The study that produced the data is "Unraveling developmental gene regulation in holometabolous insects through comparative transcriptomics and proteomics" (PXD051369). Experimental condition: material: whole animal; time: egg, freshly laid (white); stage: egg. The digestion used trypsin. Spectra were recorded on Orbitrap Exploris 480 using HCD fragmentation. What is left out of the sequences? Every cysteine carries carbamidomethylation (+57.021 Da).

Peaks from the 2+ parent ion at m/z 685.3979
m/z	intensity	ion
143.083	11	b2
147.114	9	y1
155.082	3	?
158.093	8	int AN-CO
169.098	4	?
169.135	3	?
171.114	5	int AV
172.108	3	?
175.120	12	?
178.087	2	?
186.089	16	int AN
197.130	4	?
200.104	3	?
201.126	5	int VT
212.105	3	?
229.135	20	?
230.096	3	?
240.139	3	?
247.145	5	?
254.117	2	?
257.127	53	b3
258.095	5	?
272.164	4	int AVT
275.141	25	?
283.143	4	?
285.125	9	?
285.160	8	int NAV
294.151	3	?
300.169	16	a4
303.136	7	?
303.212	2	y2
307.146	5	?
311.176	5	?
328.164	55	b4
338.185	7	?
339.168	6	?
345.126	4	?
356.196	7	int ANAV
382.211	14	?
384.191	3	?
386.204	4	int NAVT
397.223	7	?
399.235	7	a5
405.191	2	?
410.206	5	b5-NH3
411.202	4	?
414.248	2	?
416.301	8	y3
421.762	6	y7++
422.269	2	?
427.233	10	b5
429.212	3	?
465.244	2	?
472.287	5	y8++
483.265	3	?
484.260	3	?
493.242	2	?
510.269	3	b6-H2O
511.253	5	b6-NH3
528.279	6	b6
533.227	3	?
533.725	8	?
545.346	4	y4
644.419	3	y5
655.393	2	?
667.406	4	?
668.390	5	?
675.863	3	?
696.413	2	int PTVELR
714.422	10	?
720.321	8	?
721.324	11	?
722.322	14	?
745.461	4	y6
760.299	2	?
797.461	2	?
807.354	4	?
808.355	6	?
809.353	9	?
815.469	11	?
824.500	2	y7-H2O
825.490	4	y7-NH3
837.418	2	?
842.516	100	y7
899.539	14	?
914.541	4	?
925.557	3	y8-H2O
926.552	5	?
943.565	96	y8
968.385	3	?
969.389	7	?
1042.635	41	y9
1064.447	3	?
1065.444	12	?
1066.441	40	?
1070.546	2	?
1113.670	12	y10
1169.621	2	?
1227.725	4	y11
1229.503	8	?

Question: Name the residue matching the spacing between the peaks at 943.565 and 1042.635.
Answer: The match is valine (V): gap 99.070, residue mass 99.068.

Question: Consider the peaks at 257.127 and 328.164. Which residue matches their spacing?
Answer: Gap 71.037: alanine (A), residue mass 71.037.

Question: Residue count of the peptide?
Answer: 13 amino acid residues.

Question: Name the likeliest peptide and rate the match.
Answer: AANAVTPTVELRK
ID confidence: 99%

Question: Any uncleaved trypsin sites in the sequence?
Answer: Number missed: 1, directly after R12.

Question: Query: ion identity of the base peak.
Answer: m/z 842.516 corresponds to y7, i.e. the last 7 residues (PTVELRK), charge 1+.

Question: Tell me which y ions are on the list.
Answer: y1, y2, y3, y4, y5, y6, y7, y8, y9, y10 and y11.